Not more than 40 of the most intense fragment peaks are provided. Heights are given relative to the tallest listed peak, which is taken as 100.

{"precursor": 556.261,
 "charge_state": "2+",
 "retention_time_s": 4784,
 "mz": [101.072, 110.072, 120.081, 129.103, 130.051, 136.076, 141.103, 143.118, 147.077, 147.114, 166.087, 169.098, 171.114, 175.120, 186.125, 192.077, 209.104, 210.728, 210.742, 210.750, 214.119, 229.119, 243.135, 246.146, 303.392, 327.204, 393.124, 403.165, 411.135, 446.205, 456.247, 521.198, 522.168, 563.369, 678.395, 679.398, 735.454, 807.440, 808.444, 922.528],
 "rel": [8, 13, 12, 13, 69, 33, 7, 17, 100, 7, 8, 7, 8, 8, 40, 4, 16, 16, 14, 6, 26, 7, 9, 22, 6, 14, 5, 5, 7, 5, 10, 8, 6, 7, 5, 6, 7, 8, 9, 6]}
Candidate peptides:
- NVIEC[Carbamidomethyl]SYVQ	firm, 99%
Mods: carbamidomethylation on C5; Calculated monoisotopic mass: 1110.5016 Da; Intensity explained: 61%; Organism: Drosophila melanogaster; Observed mass: 1110.507 Da; Residues the ladder does not order: N1-V2, C5-Y7
Peaks accounted for: [(147.077, "y1"), (246.146, "y2"), (214.119, "b2"), (327.204, "b3"), (456.247, "b4"), (130.051, "y1-NH3"), (229.119, "y2-NH3"), (186.125, "a2"), (243.135, "internal-IE"), (393.124, "internal-C[Carbamidomethyl]SY-H2O"), (403.165, "internal-IEC[Carbamidomethyl]"), (411.135, "internal-C[Carbamidomethyl]SY"), (101.072, "Q immonium"), (136.076, "Y immonium")]

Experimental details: The biological material was derived from Drosophila melanogaster. The enzyme used for digestion was trypsin. The method of fragmentation was HCD.